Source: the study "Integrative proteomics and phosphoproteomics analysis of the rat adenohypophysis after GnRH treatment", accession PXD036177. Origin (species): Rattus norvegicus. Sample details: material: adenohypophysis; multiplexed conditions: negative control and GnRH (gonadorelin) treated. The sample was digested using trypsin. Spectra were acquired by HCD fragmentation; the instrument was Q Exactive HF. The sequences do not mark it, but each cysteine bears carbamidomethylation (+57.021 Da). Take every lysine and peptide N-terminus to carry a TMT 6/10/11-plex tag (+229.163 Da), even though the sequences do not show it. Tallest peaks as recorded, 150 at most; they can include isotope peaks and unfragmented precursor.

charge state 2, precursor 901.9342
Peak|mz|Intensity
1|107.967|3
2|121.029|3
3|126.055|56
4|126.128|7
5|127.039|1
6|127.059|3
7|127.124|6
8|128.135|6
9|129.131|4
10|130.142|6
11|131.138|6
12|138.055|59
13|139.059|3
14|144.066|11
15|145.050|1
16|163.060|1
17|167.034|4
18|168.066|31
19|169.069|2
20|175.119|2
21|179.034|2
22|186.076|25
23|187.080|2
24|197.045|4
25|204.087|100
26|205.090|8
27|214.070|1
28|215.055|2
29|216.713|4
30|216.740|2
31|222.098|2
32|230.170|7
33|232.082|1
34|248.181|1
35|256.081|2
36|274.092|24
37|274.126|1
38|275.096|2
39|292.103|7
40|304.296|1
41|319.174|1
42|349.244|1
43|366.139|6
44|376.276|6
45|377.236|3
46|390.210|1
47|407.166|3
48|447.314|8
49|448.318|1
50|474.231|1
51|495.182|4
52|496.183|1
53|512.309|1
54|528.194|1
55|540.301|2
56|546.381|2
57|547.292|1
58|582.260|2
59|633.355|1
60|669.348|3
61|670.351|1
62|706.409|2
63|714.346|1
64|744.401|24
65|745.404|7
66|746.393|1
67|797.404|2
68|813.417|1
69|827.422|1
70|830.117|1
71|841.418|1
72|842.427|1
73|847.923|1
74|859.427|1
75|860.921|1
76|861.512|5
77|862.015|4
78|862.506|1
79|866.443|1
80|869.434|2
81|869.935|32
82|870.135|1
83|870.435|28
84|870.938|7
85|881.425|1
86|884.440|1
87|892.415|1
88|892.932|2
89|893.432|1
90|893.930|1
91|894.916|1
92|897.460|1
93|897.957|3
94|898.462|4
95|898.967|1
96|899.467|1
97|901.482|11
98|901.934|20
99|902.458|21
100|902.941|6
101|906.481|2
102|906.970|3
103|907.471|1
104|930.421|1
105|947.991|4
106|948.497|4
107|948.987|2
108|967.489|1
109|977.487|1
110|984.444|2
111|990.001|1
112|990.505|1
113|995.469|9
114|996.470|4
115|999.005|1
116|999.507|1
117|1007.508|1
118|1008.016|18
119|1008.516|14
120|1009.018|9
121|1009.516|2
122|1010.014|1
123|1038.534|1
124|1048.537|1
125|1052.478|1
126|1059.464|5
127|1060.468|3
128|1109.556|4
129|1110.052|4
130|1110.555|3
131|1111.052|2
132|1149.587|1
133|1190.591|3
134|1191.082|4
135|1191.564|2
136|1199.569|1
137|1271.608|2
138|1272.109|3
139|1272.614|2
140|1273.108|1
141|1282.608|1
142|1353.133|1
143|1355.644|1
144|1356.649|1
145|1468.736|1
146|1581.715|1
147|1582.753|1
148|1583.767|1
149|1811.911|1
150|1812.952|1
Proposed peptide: FYEQM[Oxidation]N[Deamidated]GPVTAGSR, leaning
Observed mass: 1801.854 Da
Peak labels: 869.935 p-64(2+); 870.435 p-64(2+)+i; 744.401 y8; 901.934 p(2+); 995.469 b6-64; 230.170 intact tag; 745.404 y8+i; 126.128 reporter ion; 870.938 p-64(2+)+2i; 131.138 reporter ion; 128.135 reporter ion; 130.142 reporter ion; 127.124 reporter ion; 1059.464 b6; 996.470 b6-64+i; 129.131 reporter ion; 669.348 b3; 1060.468 b6+i; 377.236 b1; 175.119 y1; 892.932 p-18(2+); 540.301 b2; 797.404 b4; 349.244 a1; 859.427 y9; 893.432 p-18(2+)+i; 841.418 y9-18; 474.231 y5-17; 670.351 b3+i; 893.930 p-18(2+)+2i; 1199.569 y12-64; 319.174 y3; 390.210 y4; 512.309 a2; 842.427 y9-18+i